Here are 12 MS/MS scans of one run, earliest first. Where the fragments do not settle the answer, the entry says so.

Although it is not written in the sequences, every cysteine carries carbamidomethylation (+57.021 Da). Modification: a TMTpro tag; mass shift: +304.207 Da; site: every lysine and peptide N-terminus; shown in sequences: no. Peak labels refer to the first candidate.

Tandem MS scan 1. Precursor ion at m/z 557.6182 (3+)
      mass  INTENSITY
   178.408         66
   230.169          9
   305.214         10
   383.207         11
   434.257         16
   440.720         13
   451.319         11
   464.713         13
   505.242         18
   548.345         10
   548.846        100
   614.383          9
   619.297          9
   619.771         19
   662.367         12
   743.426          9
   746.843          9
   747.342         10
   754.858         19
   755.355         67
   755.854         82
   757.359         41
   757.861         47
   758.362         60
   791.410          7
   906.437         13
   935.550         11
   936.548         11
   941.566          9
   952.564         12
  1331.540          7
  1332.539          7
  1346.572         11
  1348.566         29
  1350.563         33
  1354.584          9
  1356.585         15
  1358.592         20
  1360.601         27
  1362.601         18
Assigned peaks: 451.319 y1 | 614.383 y2 | 383.207 y3^2+ | 440.720 y4^2+ | 505.242 y5^2+ | 619.297 y7^2+ | 434.257 b1 | 662.367 b3 | 791.410 b4 | 906.437 b5 | 305.214 cleaved tag
Call: EVEEDEYK and a sodium ion in place of a proton (+21.982 Da), position not fixed by the fragments
Posterior probability: 40%
Close rivals: none close

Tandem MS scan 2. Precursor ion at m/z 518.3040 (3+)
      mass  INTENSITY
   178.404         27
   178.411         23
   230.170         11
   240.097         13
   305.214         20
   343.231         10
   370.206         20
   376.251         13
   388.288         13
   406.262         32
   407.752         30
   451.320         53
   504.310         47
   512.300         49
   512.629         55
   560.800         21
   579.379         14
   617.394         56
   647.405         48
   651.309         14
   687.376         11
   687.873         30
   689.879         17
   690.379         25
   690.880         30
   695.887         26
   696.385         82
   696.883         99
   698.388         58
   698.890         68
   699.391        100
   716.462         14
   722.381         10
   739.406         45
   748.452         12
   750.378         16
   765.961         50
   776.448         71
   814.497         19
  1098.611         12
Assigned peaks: no ion series assigned
Call: no confident match

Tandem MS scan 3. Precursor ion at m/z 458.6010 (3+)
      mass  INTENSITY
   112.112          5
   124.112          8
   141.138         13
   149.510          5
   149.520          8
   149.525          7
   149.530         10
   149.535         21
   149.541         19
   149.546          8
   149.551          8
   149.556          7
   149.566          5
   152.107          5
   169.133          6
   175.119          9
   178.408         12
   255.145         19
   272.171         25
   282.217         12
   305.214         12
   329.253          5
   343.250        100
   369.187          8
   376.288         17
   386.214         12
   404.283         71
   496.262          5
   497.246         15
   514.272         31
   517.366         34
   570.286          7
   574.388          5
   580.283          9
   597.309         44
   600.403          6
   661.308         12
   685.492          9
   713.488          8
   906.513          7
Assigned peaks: 175.119 y1 | 272.171 y2 | 386.214 y3 | 514.272 y4 | 661.308 y5 | 404.283 b1 | 517.366 b2 | 600.403 b3 | 713.488 b4 | 255.145 y2-17 | 369.187 y3-17 | 496.262 y4-18 | 497.246 y4-17 | 597.309 y5-64 | 906.513 y8-64 | 376.288 a1 | 685.492 a4 | 305.214 cleaved tag
Call: VIT[Dehydrated]IM[Oxidation]QNPR
Posterior probability: 90%
Close rivals: none close

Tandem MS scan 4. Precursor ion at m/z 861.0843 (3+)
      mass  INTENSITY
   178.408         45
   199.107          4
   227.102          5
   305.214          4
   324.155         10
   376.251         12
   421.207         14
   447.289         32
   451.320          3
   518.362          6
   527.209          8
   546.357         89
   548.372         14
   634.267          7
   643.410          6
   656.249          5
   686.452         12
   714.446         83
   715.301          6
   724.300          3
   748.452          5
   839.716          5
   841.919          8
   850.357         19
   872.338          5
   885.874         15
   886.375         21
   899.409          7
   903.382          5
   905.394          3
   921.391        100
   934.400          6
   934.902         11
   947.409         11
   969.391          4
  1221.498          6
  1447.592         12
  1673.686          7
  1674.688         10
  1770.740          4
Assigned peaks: 634.267 y6 | 899.409 y9 | 1221.498 y12 | 1447.592 y14 | 1673.686 y16 | 1770.740 y17 | 376.251 b1 | 447.289 b2 | 546.357 b3 | 643.410 b4 | 714.446 b5 | 518.362 a3 | 686.452 a5 | 199.107 internal-PE-28 | 227.102 internal-PE | 324.155 internal-PPE | 421.207 internal-PPPE | 305.214 cleaved tag | 1674.688 y16 isotope
Call: AAVPAPPPEPEGQDPPAPSQDTS plus a sodium ion in place of a proton (+21.982 Da), site not determined
Posterior probability: 90%
Close rivals: none close

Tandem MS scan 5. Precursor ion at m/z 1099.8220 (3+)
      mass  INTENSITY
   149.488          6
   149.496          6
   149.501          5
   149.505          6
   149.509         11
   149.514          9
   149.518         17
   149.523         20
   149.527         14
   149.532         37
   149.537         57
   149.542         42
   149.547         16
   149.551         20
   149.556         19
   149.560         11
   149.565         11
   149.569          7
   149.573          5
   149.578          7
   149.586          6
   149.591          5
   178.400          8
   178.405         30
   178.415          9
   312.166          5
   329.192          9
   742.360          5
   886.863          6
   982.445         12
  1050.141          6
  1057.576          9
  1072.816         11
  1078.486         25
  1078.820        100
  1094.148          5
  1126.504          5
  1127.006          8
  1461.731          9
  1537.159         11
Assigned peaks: 329.192 y3 | 1057.576 y10 | 1461.731 y14 | 982.445 b6 | 312.166 y3-17 | 1078.486 parent-64^3+ | 1094.148 parent-17^3+
Call: TCETGEPM[Oxidation]EAESGDTSSEGPAQVYLPGR plus a sodium ion in place of a proton (+21.982 Da), site not determined
Posterior probability: 40%
Close rivals: none close

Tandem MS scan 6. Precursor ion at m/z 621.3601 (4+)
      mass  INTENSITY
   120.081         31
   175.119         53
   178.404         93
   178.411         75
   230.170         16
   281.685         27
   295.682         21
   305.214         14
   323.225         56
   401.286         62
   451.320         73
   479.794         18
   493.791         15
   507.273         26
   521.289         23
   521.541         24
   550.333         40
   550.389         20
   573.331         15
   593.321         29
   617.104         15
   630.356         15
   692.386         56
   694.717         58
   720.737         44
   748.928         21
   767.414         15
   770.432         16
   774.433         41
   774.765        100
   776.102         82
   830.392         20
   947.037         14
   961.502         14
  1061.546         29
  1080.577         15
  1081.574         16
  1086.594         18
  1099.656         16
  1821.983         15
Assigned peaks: no ion series assigned
Call: no peptide assigned

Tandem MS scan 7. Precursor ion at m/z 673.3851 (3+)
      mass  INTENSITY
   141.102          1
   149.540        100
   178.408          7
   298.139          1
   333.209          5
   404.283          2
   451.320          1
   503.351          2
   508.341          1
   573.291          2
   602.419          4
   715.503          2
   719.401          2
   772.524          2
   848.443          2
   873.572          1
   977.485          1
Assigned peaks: 451.320 y1 | 508.341 y2 | 719.401 y5 | 848.443 y6 | 977.485 y7 | 573.291 y9^2+ | 404.283 b1 | 503.351 b2 | 602.419 b3 | 715.503 b4 | 772.524 b5 | 873.572 b6
Call: VVVLGTPAEED[Dehydrated]GGGK
Posterior probability: 75%
Close rivals: VVVLGTPAEE[Dehydrated]DGGGK, probability 10%
Positional isomers that this scan does not fully resolve.

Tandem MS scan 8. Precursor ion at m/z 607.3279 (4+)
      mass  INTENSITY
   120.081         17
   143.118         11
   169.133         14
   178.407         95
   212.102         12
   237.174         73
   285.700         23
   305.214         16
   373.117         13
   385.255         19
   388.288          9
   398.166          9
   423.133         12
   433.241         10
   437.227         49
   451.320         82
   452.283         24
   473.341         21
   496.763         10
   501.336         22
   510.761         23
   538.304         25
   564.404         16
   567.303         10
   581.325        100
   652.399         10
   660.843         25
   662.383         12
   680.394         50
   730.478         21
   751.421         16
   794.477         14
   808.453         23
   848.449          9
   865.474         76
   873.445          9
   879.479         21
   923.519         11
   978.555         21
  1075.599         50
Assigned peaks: 451.320 y1 | 564.404 y2 | 794.477 y4 | 923.519 y5 | 660.843 y9^2+ | 452.283 b1 | 581.325 b2 | 680.394 b3 | 808.453 b4 | 865.474 b5 | 978.555 b6 | 730.478 y4-64 | 662.383 b3-18 | 848.449 b5-17 | 652.399 a3 | 212.102 internal-PN | 398.166 internal-PNGE | 120.081 Imm-F | 305.214 cleaved tag
Call: FEVQGLQPNGEEM[Oxidation]T[Dehydrated]LK
Posterior probability: 85%
Close rivals: none close

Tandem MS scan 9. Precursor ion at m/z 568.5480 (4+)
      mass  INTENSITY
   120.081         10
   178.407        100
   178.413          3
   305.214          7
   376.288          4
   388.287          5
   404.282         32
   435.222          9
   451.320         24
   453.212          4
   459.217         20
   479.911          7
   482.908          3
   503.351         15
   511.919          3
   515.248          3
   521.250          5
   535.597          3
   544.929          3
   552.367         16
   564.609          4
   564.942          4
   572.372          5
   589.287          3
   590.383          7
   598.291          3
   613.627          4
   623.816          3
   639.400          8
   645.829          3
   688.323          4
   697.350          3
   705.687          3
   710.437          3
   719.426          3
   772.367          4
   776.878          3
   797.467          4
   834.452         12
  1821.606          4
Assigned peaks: 451.320 y1 | 552.367 y2 | 639.400 y3 | 710.437 y4 | 797.467 y5 | 589.287 y8^2+ | 645.829 y9^2+ | 776.878 y11^2+ | 404.282 b1 | 503.351 b2 | 590.383 b3 | 719.426 b4 | 834.452 b5 | 572.372 b3-18 | 376.288 a1 | 120.081 Imm-F | 305.214 cleaved tag
Call: VVSEDFLQDVSASTK + a calcium ion in place of two protons (+37.947 Da) (site open)
Posterior probability: 90%
Close rivals: none close

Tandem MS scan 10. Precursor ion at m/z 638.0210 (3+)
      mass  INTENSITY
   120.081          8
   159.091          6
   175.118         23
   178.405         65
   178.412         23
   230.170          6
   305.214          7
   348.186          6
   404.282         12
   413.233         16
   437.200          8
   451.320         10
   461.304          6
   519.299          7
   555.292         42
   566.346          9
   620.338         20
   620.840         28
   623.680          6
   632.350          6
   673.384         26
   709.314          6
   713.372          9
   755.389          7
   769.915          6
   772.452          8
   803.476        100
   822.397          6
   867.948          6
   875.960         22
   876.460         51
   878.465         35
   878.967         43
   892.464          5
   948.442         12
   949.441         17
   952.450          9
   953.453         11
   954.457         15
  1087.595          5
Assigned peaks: 175.118 y1 | 803.476 y7 | 620.338 y11^2+ | 404.282 b1 | 461.304 b2 | 673.384 b4 | 772.452 b5 | 632.350 parent-17^3+ | 437.200 internal-VVTD[Cation:Na] | 120.081 Imm-F | 305.214 cleaved tag | 620.840 y11^2+ isotope
Call: VGPDVVTDPAFLVTR with a sodium ion in place of a proton (+21.982 Da) (unlocalised)
Posterior probability: 40%
Close rivals: none close

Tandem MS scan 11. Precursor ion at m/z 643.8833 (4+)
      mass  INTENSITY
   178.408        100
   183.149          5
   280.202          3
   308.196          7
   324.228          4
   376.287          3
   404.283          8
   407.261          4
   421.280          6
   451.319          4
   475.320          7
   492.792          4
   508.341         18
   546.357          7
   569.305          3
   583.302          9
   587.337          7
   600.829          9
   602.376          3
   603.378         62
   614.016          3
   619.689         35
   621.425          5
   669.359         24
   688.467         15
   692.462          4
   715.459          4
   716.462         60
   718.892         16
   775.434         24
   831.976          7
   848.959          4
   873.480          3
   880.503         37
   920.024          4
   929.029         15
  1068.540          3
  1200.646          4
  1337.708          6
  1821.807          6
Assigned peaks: 451.319 y1 | 508.341 y2 | 621.425 y3 | 692.462 y4 | 1200.646 y9 | 600.829 y9^2+ | 1337.708 y10 | 669.359 y10^2+ | 718.892 y11^2+ | 775.434 y12^2+ | 831.976 y13^2+ | 880.503 y14^2+ | 587.337 y14^3+ | 929.029 y15^2+ | 619.689 y15^3+ | 404.283 b1 | 475.320 b2 | 546.357 b3 | 603.378 b4 | 716.462 b5 | 920.024 y15-18^2+ | 376.287 a1 | 688.467 a5 | 308.196 internal-LPP | 324.228 internal-PIL | 421.280 internal-LPPI
Call: VAAGLPPILVHTDAAQALGK and a sodium ion in place of a proton (+21.982 Da), position not fixed by the fragments
Posterior probability: 90%
Close rivals: none close

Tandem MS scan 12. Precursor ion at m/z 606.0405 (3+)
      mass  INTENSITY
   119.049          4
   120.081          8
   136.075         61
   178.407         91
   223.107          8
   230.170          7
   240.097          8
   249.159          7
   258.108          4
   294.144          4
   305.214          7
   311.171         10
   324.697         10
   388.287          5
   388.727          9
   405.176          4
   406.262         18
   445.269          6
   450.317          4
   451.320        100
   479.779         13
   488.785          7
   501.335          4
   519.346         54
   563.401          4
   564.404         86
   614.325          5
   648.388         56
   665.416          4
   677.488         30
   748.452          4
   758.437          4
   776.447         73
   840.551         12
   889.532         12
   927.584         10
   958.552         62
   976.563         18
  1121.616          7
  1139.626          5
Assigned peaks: 451.320 y1 | 564.404 y2 | 677.488 y3 | 840.551 y4 | 927.584 y5 | 406.262 b1 | 519.346 b2 | 648.388 b3 | 776.447 b4 | 889.532 b5 | 976.563 b6 | 1139.626 b7 | 501.335 b2-18 | 758.437 b4-18 | 958.552 b6-18 | 1121.616 b7-18 | 748.452 a4 | 240.097 internal-EQ-18 | 258.108 internal-EQ | 136.075 Imm-Y | 305.214 cleaved tag
Call: TIEQLSYLLK
Posterior probability: 99%
Close rivals: none close

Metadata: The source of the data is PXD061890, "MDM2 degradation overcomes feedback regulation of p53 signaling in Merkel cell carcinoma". The sample under study is from Homo sapiens. Protease used: trypsin. The instrument in this experiment was Orbitrap Fusion Lumos; ions were fragmented by HCD.